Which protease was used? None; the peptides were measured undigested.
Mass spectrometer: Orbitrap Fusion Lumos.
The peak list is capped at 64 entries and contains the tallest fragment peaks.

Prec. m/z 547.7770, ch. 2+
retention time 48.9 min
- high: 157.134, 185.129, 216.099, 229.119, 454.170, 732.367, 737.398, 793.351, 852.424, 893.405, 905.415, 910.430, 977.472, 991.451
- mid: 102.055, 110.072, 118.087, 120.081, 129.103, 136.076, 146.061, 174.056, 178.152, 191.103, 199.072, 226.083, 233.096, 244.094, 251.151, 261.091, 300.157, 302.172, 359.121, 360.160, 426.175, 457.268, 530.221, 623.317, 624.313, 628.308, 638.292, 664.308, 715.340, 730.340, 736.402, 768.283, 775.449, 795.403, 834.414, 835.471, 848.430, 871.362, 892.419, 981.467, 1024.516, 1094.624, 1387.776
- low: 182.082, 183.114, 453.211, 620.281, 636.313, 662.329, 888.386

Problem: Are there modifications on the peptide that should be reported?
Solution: No modifications to list.

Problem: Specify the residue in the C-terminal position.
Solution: Valine, i.e. V.

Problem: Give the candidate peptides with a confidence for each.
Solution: ALDNSHPIEV (0.99)

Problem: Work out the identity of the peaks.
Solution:
102.055: Imm-E
110.072: Imm-H
118.087: y1
157.134: a2
185.129: b2
229.119: y2-H2O
300.157: b3
454.170: internal DNSH
457.268: y4
620.281: b6-H2O
638.292: b6
795.403: y7
848.430: b8
892.419: y8-H2O
893.405: y8-NH3
910.430: y8
977.472: b9

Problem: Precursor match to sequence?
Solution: m/z (calc) = 547.7775; error = -0.9 ppm.

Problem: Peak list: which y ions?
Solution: y1, y4, y7 and y8.

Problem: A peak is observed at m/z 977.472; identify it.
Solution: m/z 977.472 = b9; the first 9 residues (ALDNSHPIE), charge 1+.